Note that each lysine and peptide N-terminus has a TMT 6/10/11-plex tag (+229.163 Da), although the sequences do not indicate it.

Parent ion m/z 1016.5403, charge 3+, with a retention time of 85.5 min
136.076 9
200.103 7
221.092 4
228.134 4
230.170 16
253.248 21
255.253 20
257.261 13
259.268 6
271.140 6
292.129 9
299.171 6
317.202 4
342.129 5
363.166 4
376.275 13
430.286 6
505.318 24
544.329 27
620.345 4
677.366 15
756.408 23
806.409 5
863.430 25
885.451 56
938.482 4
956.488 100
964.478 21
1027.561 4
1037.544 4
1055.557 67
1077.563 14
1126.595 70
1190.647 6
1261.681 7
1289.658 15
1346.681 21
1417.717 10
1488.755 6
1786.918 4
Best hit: SINPDEAVAYGAAVQAAILTGEGDEK
Assignment confidence: firm, 99%
Mods: only the fixed ones; Theoretical neutral mass: 3046.5865 Da; Matched intensity: 91%; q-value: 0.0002; Stretches of unproven order: P4-D5, V14-A16
Peaks accounted for: immonium Y 136.076, internal QA 200.103, internal YG 221.092, internal IN 228.134, tag ion 230.170, internal QAA 271.140, internal AYG 292.129, internal AVQ 299.171, b1 317.202, internal PDE 342.129, internal AYGA 363.166, y1 376.275, b2 430.286, y2 505.318, b3 544.329, y3 620.345, y4 677.366, b5 756.408, y5 806.409, y6 863.430, b6 885.451, b7-H2O 938.482, b7 956.488, y7 964.478, a8 1027.561, b8-H2O 1037.544, b8 1055.557, y8 1077.563, b9 1126.595, y9 1190.647, y10 1261.681, b10 1289.658, b11 1346.681, b12 1417.717, b13 1488.755, b16 1786.918

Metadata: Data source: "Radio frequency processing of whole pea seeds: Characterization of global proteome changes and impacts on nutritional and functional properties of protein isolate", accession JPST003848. organism=Lathyrus oleraceus subsp. oleraceus. Sample conditions: material: seed protein isolate. Enzymatic digestion was performed using trypsin. Acquisition instrument: Q Exactive.